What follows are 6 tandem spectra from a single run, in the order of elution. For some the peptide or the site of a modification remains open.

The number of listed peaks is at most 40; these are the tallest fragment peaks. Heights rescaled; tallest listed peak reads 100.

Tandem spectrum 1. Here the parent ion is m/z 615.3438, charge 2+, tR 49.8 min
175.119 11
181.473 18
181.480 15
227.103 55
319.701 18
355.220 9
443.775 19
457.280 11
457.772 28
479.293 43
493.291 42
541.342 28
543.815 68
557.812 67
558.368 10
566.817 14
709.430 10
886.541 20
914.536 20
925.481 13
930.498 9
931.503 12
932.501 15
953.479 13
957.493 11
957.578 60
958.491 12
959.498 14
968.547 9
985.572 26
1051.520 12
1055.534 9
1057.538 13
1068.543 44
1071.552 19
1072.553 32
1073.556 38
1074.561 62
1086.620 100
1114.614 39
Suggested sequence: unidentified

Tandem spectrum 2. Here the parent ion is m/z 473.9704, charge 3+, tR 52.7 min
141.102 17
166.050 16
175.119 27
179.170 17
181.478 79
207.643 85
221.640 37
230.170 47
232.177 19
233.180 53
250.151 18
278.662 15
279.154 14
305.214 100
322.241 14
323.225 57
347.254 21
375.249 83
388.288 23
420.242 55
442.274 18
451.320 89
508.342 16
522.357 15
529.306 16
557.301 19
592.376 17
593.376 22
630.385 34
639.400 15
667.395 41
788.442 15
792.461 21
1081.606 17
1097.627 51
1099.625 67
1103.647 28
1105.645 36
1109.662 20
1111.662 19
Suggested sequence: unassigned

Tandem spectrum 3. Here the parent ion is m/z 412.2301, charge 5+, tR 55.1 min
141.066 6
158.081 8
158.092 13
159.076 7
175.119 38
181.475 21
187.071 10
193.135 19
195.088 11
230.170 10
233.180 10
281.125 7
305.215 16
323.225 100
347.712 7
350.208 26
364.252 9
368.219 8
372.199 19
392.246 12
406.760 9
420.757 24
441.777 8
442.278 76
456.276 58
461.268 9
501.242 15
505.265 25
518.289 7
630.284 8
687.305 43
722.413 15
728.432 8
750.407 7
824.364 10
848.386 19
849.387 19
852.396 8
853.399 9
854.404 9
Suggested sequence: none found

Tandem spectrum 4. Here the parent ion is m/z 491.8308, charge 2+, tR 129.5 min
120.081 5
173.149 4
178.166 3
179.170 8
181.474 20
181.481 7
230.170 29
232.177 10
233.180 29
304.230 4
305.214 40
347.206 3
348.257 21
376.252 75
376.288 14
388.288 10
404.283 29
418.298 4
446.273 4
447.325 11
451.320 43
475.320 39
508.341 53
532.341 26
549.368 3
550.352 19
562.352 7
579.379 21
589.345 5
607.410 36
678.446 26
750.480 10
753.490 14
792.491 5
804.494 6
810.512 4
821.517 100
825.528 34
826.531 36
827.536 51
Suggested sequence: unknown

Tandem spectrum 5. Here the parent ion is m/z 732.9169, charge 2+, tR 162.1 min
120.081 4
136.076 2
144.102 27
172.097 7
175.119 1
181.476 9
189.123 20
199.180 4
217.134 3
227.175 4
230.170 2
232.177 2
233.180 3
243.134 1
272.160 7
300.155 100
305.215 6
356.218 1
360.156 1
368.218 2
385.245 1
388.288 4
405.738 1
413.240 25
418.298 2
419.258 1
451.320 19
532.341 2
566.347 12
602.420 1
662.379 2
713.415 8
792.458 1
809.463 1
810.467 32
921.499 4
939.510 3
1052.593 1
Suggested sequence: unknown

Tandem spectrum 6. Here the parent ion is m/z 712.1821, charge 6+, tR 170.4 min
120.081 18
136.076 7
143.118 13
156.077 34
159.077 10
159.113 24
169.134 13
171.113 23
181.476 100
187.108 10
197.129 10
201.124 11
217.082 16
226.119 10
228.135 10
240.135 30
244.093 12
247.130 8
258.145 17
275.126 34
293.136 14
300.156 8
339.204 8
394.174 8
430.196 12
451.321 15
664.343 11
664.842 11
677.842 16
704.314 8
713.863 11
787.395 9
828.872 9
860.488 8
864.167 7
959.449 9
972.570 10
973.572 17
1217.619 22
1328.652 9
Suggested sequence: no peptide assigned

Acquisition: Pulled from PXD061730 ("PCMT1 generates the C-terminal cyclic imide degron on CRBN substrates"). Organisms in this study: Homo sapiens and Mus musculus. Recorded for this sample: run type: fraction series; material: hippocampus; tmt channels: wild type and Crbn knockout mice (4 each); fraction: 14. The protease used was trypsin. Mass spectrometer: Orbitrap Eclipse. Fragmentation method: HCD.